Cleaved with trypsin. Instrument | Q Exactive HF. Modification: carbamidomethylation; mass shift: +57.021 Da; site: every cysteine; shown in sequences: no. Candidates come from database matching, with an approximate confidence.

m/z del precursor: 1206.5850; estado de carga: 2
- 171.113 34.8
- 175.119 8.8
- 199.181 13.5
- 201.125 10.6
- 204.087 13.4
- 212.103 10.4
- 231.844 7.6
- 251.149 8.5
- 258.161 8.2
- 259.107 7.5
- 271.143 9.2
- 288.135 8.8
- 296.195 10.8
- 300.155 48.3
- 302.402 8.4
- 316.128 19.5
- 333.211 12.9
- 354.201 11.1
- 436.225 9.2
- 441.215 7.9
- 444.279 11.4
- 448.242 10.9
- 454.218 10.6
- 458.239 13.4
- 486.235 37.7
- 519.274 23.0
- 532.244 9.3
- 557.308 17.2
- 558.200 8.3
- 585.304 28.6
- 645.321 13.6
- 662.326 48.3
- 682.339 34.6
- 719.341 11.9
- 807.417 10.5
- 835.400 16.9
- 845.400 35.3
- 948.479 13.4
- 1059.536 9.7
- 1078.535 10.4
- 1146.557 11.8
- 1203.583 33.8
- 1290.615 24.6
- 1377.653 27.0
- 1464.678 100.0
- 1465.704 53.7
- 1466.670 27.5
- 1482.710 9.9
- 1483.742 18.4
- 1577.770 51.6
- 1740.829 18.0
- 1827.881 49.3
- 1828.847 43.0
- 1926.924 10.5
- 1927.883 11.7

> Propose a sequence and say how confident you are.
GLEWVSYISSSGSTIYYADSVK 0.99

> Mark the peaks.
1464.678 = y14, 1577.770 = y15, 1827.881 = y17, 300.155 = b3, 486.235 = b4, 845.400 = y7, 171.113 = b2, 682.339 = y6, 1203.583 = y11, 585.304 = b5, 1377.653 = y13, 1290.615 = y12, 519.274 = y5, 316.128 = internal-EW, 1740.829 = y16, 557.308 = a5, 835.400 = b7, 948.479 = b8, 458.239 = a4, 333.211 = y3, 1146.557 = y10, 448.242 = y4, 201.125 = internal-IS, 1926.924 = y18, 1059.536 = y9, 288.135 = internal-EW-CO

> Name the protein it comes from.
Immunoglobulin heavy variable 3-48 (IGHV3-48, P01763), residues 63 to 84.

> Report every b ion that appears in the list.
b2, b3, b4, b5, b7 and b8.